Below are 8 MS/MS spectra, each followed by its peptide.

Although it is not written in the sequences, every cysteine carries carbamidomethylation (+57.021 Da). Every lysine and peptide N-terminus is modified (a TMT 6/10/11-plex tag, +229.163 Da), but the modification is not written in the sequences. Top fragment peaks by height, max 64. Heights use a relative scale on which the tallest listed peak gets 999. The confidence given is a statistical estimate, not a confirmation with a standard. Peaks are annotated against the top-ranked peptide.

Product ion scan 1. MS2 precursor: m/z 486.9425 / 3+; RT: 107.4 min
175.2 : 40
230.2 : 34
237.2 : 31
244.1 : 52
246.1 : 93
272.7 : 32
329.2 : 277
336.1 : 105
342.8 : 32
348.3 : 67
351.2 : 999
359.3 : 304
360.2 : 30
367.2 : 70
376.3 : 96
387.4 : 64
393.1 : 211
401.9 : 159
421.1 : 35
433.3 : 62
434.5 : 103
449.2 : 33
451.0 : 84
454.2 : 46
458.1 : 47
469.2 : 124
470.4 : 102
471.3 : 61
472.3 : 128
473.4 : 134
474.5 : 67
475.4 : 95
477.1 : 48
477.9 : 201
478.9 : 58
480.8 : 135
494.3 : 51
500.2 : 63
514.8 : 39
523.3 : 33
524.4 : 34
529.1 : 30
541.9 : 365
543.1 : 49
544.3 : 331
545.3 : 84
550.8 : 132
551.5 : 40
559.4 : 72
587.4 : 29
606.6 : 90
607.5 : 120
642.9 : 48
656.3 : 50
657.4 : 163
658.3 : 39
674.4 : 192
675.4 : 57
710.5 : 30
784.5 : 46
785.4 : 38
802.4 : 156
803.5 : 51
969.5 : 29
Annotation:
mz,ion
175.2,y1 +R
246.1,y2 +A
472.3,y4 +IL
559.4,y5 +S
674.4,y6 +D
802.4,y7 +Q
401.9,y7++
473.4,b2 +EN
544.3,b3 +A
657.4,b4 +L
451.0,b6++ +QD
607.5,b9++ +SIL
642.9,b10++ +A
784.5,y7-H2O
359.3,y3 or b1
541.9,b8-H2O++ or y10-H2O++
550.8,y10++ or b8++
545.3,b3 iso1
658.3,b4 iso1
675.4,y6 iso1
803.5,y7 iso1
Plausible peptides: {"ENALQDSILAR": "99%"}
PTMs: only the fixed ones; Precursor mass error: +1.1 ppm; Stretches of unproven order: E1-N2

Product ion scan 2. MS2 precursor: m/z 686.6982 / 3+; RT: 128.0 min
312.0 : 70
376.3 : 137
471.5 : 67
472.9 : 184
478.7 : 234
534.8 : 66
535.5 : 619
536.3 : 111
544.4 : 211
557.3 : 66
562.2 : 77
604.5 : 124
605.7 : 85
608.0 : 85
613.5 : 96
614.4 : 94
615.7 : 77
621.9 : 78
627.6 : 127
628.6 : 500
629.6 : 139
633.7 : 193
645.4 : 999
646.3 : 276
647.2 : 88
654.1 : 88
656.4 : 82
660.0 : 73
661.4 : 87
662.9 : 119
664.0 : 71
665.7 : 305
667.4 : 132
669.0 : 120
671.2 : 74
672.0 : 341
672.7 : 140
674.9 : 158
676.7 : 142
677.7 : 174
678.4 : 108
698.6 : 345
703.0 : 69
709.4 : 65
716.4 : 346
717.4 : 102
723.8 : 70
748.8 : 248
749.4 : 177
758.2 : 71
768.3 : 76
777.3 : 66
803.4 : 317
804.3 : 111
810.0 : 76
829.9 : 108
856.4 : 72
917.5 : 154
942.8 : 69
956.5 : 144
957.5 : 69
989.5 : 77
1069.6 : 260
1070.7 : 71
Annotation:
mz,ion
716.4,y7
803.4,y8 +S
989.5,y9 +W
956.5,b7
1069.6,b8 +L
535.5,b8++
628.6,b9++ +W
672.0,b10++ +S
856.4,y16-H2O++
662.9,b10-H2O++
645.4,y6 or b4
698.6,b11-H2O++ or y13-H2O++
717.4,y7 iso1
804.3,y8 iso1
957.5,b7 iso1
1070.7,b8 iso1
Plausible peptides: {"VTTNPVDLWSAPSSQAR": "90%"}
PTMs: only the fixed ones; Precursor mass error: -0.8 ppm; Stretches of unproven order: V1-D7, A11-R17

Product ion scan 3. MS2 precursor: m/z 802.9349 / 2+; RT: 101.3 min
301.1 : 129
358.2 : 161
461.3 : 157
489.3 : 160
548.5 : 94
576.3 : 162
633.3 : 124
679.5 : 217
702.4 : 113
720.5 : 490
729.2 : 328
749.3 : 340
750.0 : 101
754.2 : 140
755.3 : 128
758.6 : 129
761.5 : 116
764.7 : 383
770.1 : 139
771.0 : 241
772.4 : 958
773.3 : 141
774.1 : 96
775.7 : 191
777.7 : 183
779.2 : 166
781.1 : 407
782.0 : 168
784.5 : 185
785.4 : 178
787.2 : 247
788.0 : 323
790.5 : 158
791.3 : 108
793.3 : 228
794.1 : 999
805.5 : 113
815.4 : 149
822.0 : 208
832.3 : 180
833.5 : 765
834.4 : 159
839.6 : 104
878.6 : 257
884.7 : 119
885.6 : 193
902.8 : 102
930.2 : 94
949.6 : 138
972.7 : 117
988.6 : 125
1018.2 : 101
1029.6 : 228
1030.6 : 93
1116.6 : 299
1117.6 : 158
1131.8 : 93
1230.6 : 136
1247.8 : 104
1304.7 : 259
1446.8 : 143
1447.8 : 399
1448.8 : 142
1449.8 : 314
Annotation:
mz,ion
772.4,y8
885.6,y9 +L
972.7,y10 +S
1029.6,y11 +G
1116.6,y12 +S
1247.8,y13 +M
1304.7,y14 +G
301.1,b1 +A
489.3,b3 +GM
576.3,b4 +S
633.3,b5 +G
720.5,b6 +S
833.5,b7 +L
1131.8,b11
702.4,b6-H2O
815.4,b7-H2O
461.3,a3
805.5,a7
358.2,b2 or y3-NH3
1230.6,b12 or y13-NH3
794.1,precursor-H2O++
773.3,y8 iso1
834.4,b7 iso1
1030.6,y11 iso1
1117.6,y12 iso1
Plausible peptides: {"AGMSGSLPGGSVISR": "99%"}
PTMs: only the fixed ones; Precursor mass error: -0.1 ppm; Stretches of unproven order: P8-S11, V12-R15

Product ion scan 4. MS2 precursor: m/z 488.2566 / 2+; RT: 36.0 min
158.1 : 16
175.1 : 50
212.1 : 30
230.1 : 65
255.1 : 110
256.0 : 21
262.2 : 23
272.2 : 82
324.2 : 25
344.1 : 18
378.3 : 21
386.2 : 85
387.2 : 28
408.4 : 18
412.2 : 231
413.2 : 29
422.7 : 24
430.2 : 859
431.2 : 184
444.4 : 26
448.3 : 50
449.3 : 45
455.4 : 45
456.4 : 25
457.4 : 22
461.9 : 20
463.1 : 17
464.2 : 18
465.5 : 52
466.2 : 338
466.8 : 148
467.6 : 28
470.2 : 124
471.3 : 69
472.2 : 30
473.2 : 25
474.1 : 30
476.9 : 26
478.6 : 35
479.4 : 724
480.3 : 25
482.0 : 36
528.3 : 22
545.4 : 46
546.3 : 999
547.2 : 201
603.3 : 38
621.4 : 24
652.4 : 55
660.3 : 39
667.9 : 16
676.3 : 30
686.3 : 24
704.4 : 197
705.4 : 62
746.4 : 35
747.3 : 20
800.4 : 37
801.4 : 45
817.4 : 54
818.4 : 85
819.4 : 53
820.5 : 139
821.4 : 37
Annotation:
mz,ion
175.1,y1 +R
272.2,y2 +P
430.2,y4 +GT
546.3,b4
603.3,b5 +G
704.4,b6 +T
801.4,b7 +P
255.1,y2-NH3
412.2,y4-H2O
686.3,b6-H2O
479.4,precursor-H2O++
547.2,b4 iso1
705.4,b6 iso1
Plausible peptides: {"GGSDGTPR": "99%"}
PTMs: only the fixed ones; Precursor mass error: +0.2 ppm; Stretches of unproven order: G1-D4

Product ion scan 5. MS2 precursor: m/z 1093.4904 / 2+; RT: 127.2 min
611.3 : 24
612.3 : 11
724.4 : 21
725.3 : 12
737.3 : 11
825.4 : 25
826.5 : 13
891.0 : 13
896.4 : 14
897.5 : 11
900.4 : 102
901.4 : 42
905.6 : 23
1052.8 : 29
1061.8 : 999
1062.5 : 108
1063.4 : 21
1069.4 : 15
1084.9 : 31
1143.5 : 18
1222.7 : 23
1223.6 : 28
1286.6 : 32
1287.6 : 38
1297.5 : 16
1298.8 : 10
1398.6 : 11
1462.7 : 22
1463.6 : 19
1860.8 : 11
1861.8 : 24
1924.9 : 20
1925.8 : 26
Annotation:
mz,ion
737.3,y6
900.4,y7 +Y
1462.7,y13
611.3,b3 +MSY
724.4,b4 +L
825.4,b5 +T
1286.6,b10
1924.9,b15
612.3,b3 iso1
725.3,b4 iso1
826.5,b5 iso1
901.4,y7 iso1
1463.6,y13 iso1
1925.8,b15 iso1
Plausible peptides: {"MSYLTAM[+15.9949]GADYLSCDSR": "90%"}
PTMs: oxidation on M7; Precursor mass error: -1.4 ppm; Stretches of unproven order: M1-Y3, A6-D10, L12-D15, S16-R17

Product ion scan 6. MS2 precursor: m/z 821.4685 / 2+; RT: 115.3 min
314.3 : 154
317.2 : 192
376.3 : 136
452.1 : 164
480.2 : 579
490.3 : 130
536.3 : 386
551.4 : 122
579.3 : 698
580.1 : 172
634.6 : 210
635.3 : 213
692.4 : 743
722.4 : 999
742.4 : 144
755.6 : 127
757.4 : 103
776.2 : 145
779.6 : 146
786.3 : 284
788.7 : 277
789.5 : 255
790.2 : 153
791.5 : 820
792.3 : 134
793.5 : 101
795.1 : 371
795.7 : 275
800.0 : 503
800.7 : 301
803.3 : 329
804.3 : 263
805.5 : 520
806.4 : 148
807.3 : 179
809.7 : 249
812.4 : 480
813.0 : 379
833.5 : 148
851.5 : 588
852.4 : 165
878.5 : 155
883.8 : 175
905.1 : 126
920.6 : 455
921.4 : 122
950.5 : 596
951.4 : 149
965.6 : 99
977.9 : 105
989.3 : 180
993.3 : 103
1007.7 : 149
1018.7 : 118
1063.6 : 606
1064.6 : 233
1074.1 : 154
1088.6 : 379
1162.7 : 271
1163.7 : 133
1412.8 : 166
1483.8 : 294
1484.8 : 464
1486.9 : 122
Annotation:
mz,ion
376.3,y1 +K
536.3,y2 +C
635.3,y3 +V
722.4,y4 +S
851.5,y5 +E
950.5,y6 +V
1063.6,y7 +L
1162.7,y8 +V
317.2,b1 +S
480.2,b2 +Y
579.3,b3 +V
692.4,b4 +L
791.5,b5 +V
920.6,b6 +E
1007.7,b7 +S
1088.6,b8-H2O
551.4,a3
812.4,precursor-H2O++
580.1,b3 iso1
792.3,b5 iso1
852.4,y5 iso1
921.4,b6 iso1
951.4,y6 iso1
1064.6,y7 iso1
1163.7,y8 iso1
Plausible peptides: {"SYVLVESVCK": "99%"}
PTMs: only the fixed ones; Precursor mass error: +0.7 ppm; Stretches of unproven order: none

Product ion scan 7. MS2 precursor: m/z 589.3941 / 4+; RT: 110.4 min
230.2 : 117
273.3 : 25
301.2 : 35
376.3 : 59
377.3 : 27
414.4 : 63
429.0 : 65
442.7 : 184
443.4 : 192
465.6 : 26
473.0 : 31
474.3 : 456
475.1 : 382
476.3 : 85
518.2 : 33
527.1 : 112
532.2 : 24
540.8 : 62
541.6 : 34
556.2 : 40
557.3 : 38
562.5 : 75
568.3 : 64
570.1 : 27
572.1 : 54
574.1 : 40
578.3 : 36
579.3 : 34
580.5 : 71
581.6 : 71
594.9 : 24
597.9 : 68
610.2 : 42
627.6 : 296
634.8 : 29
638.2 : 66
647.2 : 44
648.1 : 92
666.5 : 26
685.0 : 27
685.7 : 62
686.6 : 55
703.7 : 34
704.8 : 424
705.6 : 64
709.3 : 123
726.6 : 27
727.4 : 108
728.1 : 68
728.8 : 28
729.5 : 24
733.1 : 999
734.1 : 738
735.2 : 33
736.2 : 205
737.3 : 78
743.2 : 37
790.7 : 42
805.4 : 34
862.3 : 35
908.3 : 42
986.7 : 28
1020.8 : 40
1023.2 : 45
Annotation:
mz,ion
376.3,y1 +K
474.3,y4++ +KDV
581.6,y6++ +VD
736.2,y9++ +PVI
648.1,y11+++ +IK
301.2,b1 +A
414.4,b2 +I
527.1,b3 +I
442.7,b4++ +K
704.8,b9++
627.6,b11+++ +KD
273.3,a1
727.4,y9-H2O++ or y9-NH3++
Plausible peptides: {"AIIKPVIVDKDVK": "99%"}
PTMs: only the fixed ones; Precursor mass error: -0.5 ppm; Stretches of unproven order: P5-I7, V8-D9, K10-D11

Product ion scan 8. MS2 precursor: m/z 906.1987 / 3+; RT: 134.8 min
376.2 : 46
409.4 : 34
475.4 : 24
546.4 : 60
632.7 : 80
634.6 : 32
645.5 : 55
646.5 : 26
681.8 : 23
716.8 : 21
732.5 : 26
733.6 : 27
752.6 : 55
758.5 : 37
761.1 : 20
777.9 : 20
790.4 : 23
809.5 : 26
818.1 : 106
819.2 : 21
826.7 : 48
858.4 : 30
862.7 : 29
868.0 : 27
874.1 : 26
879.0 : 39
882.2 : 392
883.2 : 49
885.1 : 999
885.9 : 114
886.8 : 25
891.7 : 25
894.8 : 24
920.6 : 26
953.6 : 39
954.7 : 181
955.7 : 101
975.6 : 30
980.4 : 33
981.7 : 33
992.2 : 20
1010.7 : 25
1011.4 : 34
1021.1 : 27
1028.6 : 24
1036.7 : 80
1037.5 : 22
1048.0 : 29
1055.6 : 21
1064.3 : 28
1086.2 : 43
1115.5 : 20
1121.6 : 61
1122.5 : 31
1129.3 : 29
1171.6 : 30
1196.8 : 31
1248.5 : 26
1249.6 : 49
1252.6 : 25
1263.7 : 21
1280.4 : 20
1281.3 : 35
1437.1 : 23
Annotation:
mz,ion
376.2,y1 +K
475.4,y2 +V
546.4,y3 +A
645.5,y4 +V
758.5,y5 +L
954.7,y7 +PV
1196.8,y9 +NQ
634.6,y10++ +A
1263.7,b7
761.1,b10++ +VSA
818.1,b11++ +N
882.2,b12++ +Q
1036.7,b15++ +PVL
1086.2,b16++ +V
1121.6,b17++ +A
646.5,y4 iso1
955.7,y7 iso1
Plausible peptides: {"DKDFALDVSANQPVLVAVK": "99%"}
PTMs: only the fixed ones; Precursor mass error: -1.4 ppm; Stretches of unproven order: D1-D7, V8-S9, P13-V14

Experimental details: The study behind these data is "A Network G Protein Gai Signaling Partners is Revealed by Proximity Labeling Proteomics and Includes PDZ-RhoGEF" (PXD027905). The sample under study is from Homo sapiens. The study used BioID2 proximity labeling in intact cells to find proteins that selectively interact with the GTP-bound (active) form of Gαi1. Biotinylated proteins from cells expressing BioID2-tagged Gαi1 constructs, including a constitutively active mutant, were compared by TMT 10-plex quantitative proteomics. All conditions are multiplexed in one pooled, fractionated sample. The digest was prepared with trypsin. The measurements used Orbitrap Fusion as the mass spectrometer and CID for fragmentation. MS2 resolution: low (0.5 m/z tolerance).